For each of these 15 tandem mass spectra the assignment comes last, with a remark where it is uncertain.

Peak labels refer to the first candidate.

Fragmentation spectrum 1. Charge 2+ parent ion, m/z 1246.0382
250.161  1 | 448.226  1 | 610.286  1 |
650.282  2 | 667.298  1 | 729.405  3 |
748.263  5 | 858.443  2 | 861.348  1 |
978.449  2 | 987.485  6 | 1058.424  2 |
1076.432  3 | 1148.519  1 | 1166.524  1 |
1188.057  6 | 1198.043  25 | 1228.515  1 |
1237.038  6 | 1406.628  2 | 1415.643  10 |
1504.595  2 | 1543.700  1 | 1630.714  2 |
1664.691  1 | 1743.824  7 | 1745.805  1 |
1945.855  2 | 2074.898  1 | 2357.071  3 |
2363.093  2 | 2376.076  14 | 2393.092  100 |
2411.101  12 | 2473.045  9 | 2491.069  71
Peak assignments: y7 = 729.41, y8 = 858.44, y9 = 987.49, y13 = 1415.64, y14 = 1543.70, y16 = 1743.82, b2 = 250.16, b6 = 748.26, b7 = 861.35, b9 = 1076.43, b13 = 1504.60, b4-H3PO4 = 448.23, b6-H3PO4 = 650.28, b9-H2O = 1058.42, b13-H3PO4 = 1406.63, b15-H3PO4 = 1664.69, p-H2O^2 = 1237.04, p = 2491.07
Assignment: SR[+6.0201]S[+79.9663]ESDLSQPESDEEGYALSGR[+6.0201] [0.80]; else S[+79.9663]R[+6.0201]SESDLSQPESDEEGYALSGR[+6.0201] [0.05]

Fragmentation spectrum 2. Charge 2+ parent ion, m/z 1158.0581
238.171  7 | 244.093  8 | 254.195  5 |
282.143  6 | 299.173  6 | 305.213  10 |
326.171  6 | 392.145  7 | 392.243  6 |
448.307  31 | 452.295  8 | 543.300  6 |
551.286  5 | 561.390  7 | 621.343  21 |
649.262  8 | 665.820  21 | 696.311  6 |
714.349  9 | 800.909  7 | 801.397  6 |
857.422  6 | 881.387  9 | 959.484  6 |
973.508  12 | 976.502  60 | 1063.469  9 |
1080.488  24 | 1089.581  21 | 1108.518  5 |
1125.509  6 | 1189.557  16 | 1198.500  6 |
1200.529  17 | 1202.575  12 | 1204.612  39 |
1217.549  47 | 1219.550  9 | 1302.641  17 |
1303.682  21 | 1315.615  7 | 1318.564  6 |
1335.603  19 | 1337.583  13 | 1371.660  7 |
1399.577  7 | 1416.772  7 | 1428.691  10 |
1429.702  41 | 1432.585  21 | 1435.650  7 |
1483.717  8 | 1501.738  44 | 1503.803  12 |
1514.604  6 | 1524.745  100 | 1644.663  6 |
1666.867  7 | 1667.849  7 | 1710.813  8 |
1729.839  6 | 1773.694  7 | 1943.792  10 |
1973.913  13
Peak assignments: y3 = 305.21, y4 = 392.24, y10 = 976.50, y11 = 1089.58, y12 = 1204.61, y13 = 1303.68, y14 = 1416.77, y15 = 1503.80, y16 = 1666.87, y21^2 = 1108.52, b6 = 649.26, y10-NH3 = 959.48, b6-H3PO4 = 551.29, b7-H3PO4 = 714.35, int. PLD = 326.17
Assignment: VGS[+79.9663]PLDYSLVDLPSTNGQSPGK[+4.0251] [0.90]

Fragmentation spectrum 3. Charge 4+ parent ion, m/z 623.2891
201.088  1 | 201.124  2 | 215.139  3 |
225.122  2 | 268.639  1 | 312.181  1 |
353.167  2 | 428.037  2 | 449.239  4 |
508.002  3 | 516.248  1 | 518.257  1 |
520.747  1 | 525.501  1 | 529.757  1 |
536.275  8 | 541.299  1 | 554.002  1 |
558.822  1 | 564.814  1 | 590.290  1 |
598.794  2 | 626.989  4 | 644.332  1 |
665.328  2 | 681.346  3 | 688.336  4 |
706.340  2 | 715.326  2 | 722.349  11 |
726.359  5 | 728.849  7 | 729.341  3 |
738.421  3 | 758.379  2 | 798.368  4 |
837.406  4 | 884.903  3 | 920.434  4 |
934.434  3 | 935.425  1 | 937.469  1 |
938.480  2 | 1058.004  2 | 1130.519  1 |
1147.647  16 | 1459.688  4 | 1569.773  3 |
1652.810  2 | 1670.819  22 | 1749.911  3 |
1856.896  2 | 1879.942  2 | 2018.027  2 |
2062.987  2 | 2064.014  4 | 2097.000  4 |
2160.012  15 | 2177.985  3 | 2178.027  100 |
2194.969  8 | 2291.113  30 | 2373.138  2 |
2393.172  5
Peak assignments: y2 = 312.18, y3 = 449.24, y3^2 = 225.12, y4 = 536.28, y4^2 = 268.64, y5 = 722.35, y7 = 934.43, y8^2 = 516.25, y11^2 = 681.35, y14 = 1749.91, y15^3 = 626.99, y16^3 = 665.33, b2 = 215.14, b15^2 = 884.90, y4-H2O = 518.26, y5-NH3^2 = 353.17, y17-H3PO4 = 2062.99, y18-H3PO4 = 2178.03, y19-H3PO4 = 2291.11, b15-H3PO4 = 1670.82, b16-H3PO4 = 1856.90, p-H3PO4^4 = 598.79
Assignment: TLDS[+79.9663]DEER[+6.0201]PR[+6.0201]PAPPDWSHMR[+6.0201] [0.98]

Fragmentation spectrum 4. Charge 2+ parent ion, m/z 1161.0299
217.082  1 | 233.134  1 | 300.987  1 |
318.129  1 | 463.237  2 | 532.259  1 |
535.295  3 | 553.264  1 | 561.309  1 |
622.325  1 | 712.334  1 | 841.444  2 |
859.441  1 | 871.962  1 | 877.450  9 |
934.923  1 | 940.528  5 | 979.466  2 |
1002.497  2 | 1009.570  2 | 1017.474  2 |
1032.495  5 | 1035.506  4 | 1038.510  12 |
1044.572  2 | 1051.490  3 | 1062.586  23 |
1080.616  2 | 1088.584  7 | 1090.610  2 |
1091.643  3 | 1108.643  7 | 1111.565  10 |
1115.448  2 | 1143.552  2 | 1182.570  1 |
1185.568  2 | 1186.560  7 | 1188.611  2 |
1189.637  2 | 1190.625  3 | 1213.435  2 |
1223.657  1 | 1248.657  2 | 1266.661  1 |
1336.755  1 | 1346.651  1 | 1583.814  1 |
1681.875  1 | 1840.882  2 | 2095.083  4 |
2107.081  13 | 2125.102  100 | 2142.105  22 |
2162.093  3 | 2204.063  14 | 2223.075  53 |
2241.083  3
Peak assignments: y4 = 535.30, y5 = 622.33, y8 = 877.45, y9 = 1009.57, y10 = 1108.64, y11 = 1223.66, y12 = 1336.76, b10 = 1213.44, y8-H2O = 859.44, b5-H3PO4 = 463.24, b10-H3PO4 = 1115.45, b12-H3PO4 = 1346.65
Assignment: S[+79.9663]R[+6.0201]SGSS[+79.9663]QELDVK[+4.0251]PSASPQER[+6.0201] [0.30]; else SR[+6.0201]SGS[+79.9663]S[+79.9663]QELDVK[+4.0251]PSASPQER[+6.0201] [0.30]; else SR[+6.0201]S[+79.9663]GSS[+79.9663]QELDVK[+4.0251]PSASPQER[+6.0201] [0.25]

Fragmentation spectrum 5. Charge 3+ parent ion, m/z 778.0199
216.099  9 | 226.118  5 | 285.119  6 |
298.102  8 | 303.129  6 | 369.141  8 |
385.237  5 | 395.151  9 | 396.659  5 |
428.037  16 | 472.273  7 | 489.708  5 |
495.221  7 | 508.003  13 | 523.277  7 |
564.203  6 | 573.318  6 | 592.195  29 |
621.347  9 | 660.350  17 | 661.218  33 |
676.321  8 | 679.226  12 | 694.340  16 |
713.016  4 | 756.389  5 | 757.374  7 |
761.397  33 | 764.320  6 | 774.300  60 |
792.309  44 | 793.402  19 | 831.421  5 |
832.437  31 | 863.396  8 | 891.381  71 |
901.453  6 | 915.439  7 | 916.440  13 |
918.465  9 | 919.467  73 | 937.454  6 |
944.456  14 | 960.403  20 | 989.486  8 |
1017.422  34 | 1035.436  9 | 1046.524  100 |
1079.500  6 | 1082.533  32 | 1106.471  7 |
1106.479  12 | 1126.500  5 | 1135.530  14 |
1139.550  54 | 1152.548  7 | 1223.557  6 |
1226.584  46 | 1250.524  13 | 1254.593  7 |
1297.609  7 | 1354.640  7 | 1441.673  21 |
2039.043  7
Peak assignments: y3 = 385.24, y4 = 472.27, y5 = 573.32, y6 = 660.35, y7 = 761.40, y8 = 832.44, y9 = 919.47, y10 = 1082.53, y11 = 1139.55, y12 = 1226.58, y13 = 1297.61, y14 = 1354.64, y15 = 1441.67, b5 = 592.20, b6 = 679.23, b7 = 792.31, b7^2 = 396.66, b8 = 891.38, b9^2 = 489.71, b10 = 1035.44, b11 = 1106.47, b13 = 1250.52, y9-H2O = 901.45, b4-H3PO4 = 395.15, b6-H2O = 661.22, b7-H3PO4 = 694.34, b7-H2O = 774.30, b8-H3PO4 = 793.40, b9-H2O = 960.40, b10-H3PO4 = 937.45, b10-H2O = 1017.42, b13-H3PO4 = 1152.55, a5 = 564.20, a7 = 764.32, int. SGA = 216.10, int. SGAS = 303.13
Assignment: HGS[+79.9663]MVSLVSGASGYSATSTSSFK[+4.0251] [0.99]

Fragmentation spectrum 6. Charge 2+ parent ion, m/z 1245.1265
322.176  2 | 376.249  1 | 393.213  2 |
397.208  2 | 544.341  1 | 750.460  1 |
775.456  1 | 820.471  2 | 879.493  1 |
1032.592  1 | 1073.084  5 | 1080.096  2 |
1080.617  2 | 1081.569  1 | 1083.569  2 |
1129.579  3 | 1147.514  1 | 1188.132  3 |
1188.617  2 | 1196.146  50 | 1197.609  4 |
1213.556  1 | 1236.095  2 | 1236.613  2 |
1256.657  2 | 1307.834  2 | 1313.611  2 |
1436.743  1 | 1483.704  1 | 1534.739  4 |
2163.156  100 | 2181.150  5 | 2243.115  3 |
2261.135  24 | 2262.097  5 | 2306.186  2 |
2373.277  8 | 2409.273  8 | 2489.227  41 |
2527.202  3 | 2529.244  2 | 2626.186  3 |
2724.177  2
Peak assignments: y7 = 750.46, y8 = 879.49, y14^2 = 820.47, y20 = 2261.14, b4 = 397.21, y20-H3PO4 = 2163.16, y20-H2O = 2243.12, p-H3PO4^2 = 1196.15, p-H2O^2 = 1236.10, p-NH3^2 = 1236.61
Assignment: LDPAQS[+79.9663]ASR[+6.0201]ENLLEEQGSIALR[+6.0201] [0.30]; else LDPAQSAS[+79.9663]R[+6.0201]ENLLEEQGSIALR[+6.0201] [0.30]

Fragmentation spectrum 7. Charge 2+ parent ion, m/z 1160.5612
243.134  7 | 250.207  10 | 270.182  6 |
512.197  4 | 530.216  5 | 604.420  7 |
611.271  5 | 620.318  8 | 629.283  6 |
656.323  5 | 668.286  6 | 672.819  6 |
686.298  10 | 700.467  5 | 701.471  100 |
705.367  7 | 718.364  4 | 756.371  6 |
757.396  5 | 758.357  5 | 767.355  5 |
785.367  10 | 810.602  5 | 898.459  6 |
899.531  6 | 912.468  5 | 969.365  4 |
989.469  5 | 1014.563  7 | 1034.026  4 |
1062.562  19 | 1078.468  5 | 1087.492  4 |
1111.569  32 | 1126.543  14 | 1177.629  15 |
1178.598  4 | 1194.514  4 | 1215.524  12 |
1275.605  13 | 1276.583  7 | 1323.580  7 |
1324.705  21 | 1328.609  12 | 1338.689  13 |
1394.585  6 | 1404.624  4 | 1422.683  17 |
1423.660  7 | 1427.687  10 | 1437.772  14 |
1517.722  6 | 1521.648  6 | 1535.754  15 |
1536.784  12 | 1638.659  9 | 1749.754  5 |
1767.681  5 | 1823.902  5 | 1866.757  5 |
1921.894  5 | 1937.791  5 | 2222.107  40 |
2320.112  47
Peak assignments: y5 = 604.42, y6 = 701.47, y10 = 1275.61, y11 = 1422.68, y12 = 1535.75, y16 = 1921.89, b3 = 270.18, b7 = 686.30, b8 = 785.37, b9 = 898.46, y8-H3PO4 = 899.53, y9-H3PO4 = 1014.56, y10-H3PO4 = 1177.63, y11-H3PO4 = 1324.71, y12-H3PO4 = 1437.77, y16-H3PO4 = 1823.90, y16-H3PO4^2 = 912.47, b7-H2O = 668.29, b8-H2O = 767.36, p-H3PO4^2 = 1111.57, p = 2320.11, int. LE = 243.13
Assignment: GVLEGDDVLFYDES[+79.9663]PPPR[+6.0201]PK[+4.0251] [0.98]

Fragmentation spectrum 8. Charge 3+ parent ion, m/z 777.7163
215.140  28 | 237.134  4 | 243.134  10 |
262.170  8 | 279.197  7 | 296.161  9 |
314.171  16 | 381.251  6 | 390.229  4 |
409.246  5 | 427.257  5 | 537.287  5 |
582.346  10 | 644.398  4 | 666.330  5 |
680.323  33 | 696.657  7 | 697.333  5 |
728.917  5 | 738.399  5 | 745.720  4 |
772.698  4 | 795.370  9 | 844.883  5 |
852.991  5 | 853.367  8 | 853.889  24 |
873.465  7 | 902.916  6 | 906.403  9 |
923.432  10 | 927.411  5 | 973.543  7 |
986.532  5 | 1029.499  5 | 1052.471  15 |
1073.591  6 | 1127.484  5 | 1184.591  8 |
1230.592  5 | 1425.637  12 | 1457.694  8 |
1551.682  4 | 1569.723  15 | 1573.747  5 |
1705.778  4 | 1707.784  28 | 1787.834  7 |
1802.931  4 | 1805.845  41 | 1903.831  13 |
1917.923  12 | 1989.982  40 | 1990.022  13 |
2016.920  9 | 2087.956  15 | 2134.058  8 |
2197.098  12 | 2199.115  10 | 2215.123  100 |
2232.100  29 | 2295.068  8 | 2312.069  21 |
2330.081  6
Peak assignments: y5 = 644.40, y7 = 873.47, y8 = 986.53, y9 = 1073.59, y9^2 = 537.29, y13 = 1573.75, y15 = 1802.93, y13-H3PO4^2 = 738.40, y15-H3PO4^2 = 852.99
Assignment: QDGPMPK[+4.0251]PHS[+79.9663]VSLNDTETR[+6.0201]K[+4.0251] [0.75]

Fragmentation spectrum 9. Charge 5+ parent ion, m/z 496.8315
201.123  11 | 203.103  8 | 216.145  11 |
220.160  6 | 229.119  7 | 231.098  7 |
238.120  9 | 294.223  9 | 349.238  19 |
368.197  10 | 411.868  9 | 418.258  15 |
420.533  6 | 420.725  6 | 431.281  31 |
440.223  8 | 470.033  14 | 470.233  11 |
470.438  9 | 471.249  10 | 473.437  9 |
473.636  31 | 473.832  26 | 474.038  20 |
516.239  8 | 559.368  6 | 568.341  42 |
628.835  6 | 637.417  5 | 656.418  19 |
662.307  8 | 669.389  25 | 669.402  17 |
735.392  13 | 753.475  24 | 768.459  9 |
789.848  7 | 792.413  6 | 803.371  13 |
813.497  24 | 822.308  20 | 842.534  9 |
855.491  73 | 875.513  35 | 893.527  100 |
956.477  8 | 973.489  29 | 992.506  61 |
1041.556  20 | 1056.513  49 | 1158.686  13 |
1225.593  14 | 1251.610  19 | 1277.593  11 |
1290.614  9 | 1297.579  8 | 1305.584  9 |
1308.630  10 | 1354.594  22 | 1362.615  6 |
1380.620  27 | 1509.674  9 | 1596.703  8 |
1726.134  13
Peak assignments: y2 = 294.22, y3 = 431.28, y3^2 = 216.15, y4 = 568.34, y5 = 669.39, y6 = 768.46, y7 = 855.49, y9 = 1041.56, b6^2 = 420.73, b7^2 = 471.25, b8 = 1056.51, y11-H3PO4 = 1225.59, y11-H2O = 1305.58
Assignment: ER[+6.0201]R[+6.0201]EEQTDTS[+79.9663]DGESVTHHIR[+6.0201] [0.85]; else ER[+6.0201]R[+6.0201]EEQTDT[+79.9663]SDGESVTHHIR[+6.0201] [0.10]

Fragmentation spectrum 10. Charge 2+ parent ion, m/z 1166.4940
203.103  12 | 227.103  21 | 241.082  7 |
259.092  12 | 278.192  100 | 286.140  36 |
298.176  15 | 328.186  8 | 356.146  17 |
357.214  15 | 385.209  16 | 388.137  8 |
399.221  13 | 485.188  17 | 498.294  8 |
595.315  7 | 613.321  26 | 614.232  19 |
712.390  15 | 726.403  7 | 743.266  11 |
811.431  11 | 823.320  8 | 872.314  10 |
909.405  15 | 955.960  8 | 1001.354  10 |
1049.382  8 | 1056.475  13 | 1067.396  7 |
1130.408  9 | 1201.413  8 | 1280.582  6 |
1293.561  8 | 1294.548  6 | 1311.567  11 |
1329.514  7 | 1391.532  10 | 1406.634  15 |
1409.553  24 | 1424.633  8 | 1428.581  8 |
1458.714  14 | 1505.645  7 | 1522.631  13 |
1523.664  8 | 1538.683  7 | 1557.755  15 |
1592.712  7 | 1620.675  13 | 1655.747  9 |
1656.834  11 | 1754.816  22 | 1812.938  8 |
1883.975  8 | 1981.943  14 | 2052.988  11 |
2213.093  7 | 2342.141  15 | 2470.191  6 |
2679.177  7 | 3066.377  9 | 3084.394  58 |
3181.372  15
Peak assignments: b3 = 286.14, b4 = 385.21, b5 = 498.29, b6 = 613.32, b7 = 712.39, y7-H3PO4 = 823.32, y9-H3PO4 = 1067.40, y12-H3PO4 = 1409.55, y13-H3PO4 = 1522.63, b6-H2O = 595.32, a4 = 357.21
Assignment: VADVLDVLNEVDEYS[+79.9663]GSS[+79.9663]EK[+4.0251] [0.30]; else VADVLDVLNEVDEYS[+79.9663]GS[+79.9663]SEK[+4.0251] [0.20]; else VADVLDVLNEVDEYSGS[+79.9663]S[+79.9663]EK[+4.0251] [0.20]; else VADVLDVLNEVDEY[+79.9663]SGSS[+79.9663]EK[+4.0251] [0.05]

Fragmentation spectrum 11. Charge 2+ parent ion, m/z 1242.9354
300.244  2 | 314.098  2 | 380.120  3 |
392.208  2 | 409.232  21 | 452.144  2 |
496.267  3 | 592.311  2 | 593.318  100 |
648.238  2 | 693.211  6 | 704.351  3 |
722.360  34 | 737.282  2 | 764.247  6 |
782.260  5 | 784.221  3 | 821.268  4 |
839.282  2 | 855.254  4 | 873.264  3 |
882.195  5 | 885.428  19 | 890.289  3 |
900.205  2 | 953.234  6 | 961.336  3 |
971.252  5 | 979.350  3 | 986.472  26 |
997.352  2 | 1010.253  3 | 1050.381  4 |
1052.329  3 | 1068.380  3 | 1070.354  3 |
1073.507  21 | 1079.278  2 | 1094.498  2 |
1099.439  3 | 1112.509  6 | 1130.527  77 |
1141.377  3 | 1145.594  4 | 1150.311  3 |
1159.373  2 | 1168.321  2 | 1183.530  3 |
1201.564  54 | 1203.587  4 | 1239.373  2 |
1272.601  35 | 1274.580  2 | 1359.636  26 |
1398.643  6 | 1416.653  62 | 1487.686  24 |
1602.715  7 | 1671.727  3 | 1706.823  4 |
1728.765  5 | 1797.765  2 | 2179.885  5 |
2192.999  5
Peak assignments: y3 = 409.23, y4 = 496.27, y5 = 593.32, y6 = 722.36, y7 = 885.43, y8 = 986.47, y9 = 1073.51, y10 = 1130.53, y11 = 1201.56, y12 = 1272.60, y13 = 1359.64, y14 = 1416.65, y15 = 1487.69, y16 = 1602.72, y3-NH3 = 392.21, y6-H2O = 704.35, y10-H2O = 1112.51, y14-H2O = 1398.64, y17-H3PO4 = 1671.73, y18-H3PO4 = 1728.77, b3-H3PO4 = 314.10, b8-H3PO4 = 900.21, b9-H3PO4 = 971.25
Assignment: EDS[+79.9663]C[+57.0215]SGS[+79.9663]DAGSAAGSTYEPSPMR[+6.0201] [0.55]; else EDSC[+57.0215]S[+79.9663]GS[+79.9663]DAGSAAGSTYEPSPMR[+6.0201] [0.25]; else EDS[+79.9663]C[+57.0215]S[+79.9663]GSDAGSAAGSTYEPSPMR[+6.0201] [0.15]

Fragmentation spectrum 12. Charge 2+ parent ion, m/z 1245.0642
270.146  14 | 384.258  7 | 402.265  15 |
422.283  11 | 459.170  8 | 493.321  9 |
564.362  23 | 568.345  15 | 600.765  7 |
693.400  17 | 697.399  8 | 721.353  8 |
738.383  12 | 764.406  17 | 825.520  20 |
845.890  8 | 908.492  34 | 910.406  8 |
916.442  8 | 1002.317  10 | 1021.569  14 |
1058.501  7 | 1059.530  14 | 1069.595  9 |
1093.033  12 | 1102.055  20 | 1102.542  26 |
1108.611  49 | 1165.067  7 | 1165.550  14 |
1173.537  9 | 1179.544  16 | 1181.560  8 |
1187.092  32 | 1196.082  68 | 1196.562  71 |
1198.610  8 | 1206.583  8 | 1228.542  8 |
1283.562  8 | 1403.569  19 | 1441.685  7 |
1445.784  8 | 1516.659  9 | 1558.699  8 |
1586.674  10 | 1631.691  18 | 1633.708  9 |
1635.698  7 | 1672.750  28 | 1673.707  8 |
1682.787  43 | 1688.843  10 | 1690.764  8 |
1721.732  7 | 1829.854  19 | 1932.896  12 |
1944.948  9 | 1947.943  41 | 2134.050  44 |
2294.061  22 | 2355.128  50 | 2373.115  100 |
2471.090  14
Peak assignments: y6 = 738.38, y8 = 908.49, y9 = 1021.57, y10 = 1108.61, y13 = 1445.78, y15 = 1688.84, y18 = 1947.94, y20 = 2134.05, y6-NH3 = 721.35, y21-H2O^2 = 1102.06, y21-NH3^2 = 1102.54, b13-H3PO4 = 1283.56, p-H3PO4^2 = 1196.08
Assignment: T[+79.9663]SSSVGSDENSLHSLGLNLNTDR[+6.0201] [0.55]; else TSS[+79.9663]SVGSDENSLHSLGLNLNTDR[+6.0201] [0.20]; else TSSS[+79.9663]VGSDENSLHSLGLNLNTDR[+6.0201] [0.05]; else TS[+79.9663]SSVGSDENSLHSLGLNLNTDR[+6.0201] [0.05]

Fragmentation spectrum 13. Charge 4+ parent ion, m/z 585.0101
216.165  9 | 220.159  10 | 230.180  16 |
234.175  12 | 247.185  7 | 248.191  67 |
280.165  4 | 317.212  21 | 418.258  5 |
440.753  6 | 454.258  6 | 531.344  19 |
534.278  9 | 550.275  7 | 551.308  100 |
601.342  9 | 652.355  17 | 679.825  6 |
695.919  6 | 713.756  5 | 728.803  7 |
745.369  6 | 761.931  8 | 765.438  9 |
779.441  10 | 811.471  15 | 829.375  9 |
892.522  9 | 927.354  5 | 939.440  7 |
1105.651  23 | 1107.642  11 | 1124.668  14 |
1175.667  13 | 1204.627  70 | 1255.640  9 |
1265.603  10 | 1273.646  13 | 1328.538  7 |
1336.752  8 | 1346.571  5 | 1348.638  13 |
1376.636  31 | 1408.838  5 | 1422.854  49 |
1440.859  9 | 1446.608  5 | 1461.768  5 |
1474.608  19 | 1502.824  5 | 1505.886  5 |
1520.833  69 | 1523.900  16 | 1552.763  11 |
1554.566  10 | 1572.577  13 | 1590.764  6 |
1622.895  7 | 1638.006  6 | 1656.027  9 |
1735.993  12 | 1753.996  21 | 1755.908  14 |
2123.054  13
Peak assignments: y3 = 454.26, y4 = 551.31, y5 = 652.36, y6 = 765.44, b12 = 1572.58, y4-NH3 = 534.28, b11-H3PO4 = 1346.57, b11-H2O^2 = 713.76, b12-H3PO4 = 1474.61, b12-H2O = 1554.57
Assignment: S[+79.9663]R[+6.0201]DS[+79.9663]SHER[+6.0201]TESQLTPC[+57.0215]IR[+6.0201] [0.20]; else S[+79.9663]R[+6.0201]DSS[+79.9663]HER[+6.0201]TESQLTPC[+57.0215]IR[+6.0201] [0.20]; else S[+79.9663]R[+6.0201]DSSHER[+6.0201]TES[+79.9663]QLTPC[+57.0215]IR[+6.0201] [0.15]; else S[+79.9663]R[+6.0201]DSSHER[+6.0201]T[+79.9663]ESQLTPC[+57.0215]IR[+6.0201] [0.10]

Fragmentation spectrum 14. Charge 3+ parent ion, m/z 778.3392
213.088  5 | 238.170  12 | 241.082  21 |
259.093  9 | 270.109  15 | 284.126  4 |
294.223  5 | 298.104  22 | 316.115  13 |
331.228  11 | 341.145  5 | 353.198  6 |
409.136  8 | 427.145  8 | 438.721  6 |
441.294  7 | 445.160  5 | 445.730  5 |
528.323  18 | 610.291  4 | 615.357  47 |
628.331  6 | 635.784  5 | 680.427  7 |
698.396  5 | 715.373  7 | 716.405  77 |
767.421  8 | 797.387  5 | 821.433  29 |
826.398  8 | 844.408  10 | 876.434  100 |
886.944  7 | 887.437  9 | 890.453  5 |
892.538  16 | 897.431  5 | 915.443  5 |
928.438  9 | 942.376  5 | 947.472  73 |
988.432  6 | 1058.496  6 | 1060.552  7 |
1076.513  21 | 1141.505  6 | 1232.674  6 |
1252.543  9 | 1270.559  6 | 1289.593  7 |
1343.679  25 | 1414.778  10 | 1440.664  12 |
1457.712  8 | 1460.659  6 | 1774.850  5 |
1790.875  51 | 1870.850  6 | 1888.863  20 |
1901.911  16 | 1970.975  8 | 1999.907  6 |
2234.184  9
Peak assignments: y2 = 294.22, y3 = 441.29, y4 = 528.32, y5 = 615.36, y6 = 716.41, y7 = 876.43, y7^2 = 438.72, y8 = 947.47, y9 = 1076.51, y17 = 1888.86, b3 = 316.12, b4 = 445.16, y6-H2O = 698.40, y9-H2O = 1058.50, y12-H3PO4 = 1289.59, y14-H3PO4 = 1460.66, y17-H3PO4 = 1790.88, y17-H2O = 1870.85, y18-H2O = 1999.91, b3-H2O = 298.10, b4-H2O = 427.15, b9-H2O = 928.44, int. EE-H2O = 241.08, int. EE = 259.09, int. PTK[+4.0251] = 331.23
Assignment: EGEEPTK[+4.0251]GNS[+79.9663]GSEAC[+57.0215]TSSFLR[+6.0201] [0.65]; else EGEEPTK[+4.0251]GNSGS[+79.9663]EAC[+57.0215]TSSFLR[+6.0201] [0.20]; else EGEEPT[+79.9663]K[+4.0251]GNSGSEAC[+57.0215]TSSFLR[+6.0201] [0.10]

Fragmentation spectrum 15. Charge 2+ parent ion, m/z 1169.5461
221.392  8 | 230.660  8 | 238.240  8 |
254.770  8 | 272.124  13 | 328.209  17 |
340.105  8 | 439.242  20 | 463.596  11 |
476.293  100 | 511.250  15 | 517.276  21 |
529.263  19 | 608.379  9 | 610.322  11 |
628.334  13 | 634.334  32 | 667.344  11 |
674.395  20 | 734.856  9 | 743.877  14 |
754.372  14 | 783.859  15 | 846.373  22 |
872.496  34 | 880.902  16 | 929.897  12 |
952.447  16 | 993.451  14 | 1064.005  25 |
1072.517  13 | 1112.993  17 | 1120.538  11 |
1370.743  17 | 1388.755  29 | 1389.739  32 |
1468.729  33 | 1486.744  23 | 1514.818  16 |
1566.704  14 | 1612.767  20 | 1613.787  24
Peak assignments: y4 = 476.29, y6 = 674.40, y8 = 872.50, y14 = 1486.74, y14^2 = 743.88, b6 = 529.26, b7 = 628.33, y14-H3PO4 = 1388.76, y14-H2O = 1468.73, b6-H2O = 511.25, b7-H2O = 610.32, b8-H2O = 667.34, b9-H3PO4 = 754.37, int. AEA = 272.12
Assignment: GSLAEAVGS[+79.9663]PPPAAT[+79.9663]PTPTPPTR[+6.0201] [0.85]

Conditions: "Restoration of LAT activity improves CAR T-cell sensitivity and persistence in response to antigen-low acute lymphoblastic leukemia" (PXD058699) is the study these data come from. Derived from Homo sapiens. SDS/TCEP lysis, SP3 digestion with Lys-C/trypsin, TiO2 then Fe-NTA phosphopeptide enrichment, high-pH C18 fractionation into 12 concatenated fractions; SILAC (light/medium/heavy) analysed on Q Exactive HF-X. Protease for the digest: trypsin. MS/MS acquired on Q Exactive HF-X. Fragment m/z values are singly charged equivalents where a charge could be assigned, and as recorded otherwise.